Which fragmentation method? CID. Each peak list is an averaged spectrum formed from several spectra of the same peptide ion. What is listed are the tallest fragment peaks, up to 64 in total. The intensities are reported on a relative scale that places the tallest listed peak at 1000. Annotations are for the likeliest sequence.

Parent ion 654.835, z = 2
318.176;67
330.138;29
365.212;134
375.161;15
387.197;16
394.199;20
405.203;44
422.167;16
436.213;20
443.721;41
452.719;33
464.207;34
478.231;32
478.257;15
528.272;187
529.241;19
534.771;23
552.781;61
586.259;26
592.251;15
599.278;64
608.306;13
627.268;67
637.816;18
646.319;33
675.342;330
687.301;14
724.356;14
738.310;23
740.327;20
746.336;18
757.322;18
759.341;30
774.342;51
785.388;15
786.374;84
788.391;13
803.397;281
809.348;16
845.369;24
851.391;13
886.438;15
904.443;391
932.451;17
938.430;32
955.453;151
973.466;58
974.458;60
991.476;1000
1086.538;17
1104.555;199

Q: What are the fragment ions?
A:
* 365.212 = y3
* 528.272 = y4
* 675.342 = y5
* 803.397 = y6
* 904.443 = y7
* 452.719 = y7++
* 991.476 = y8
* 1104.555 = y9
* 552.781 = y9++
* 318.176 = b3
* 405.203 = b4
* 786.374 = y6-NH3
* 886.438 = y7-H2O
* 443.721 = y7-H2O++
* 973.466 = y8-H2O
* 974.458 = y8-NH3
* 1086.538 = y9-H2O
* 387.197 = b4-H2O
* 646.319 = precursor-NH3++
* 464.207 = int. STQF
* 529.241 = int. FYFA
* 586.259 = int. QFYF

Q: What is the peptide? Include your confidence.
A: GFISTQFYFAK
Certainty: 99%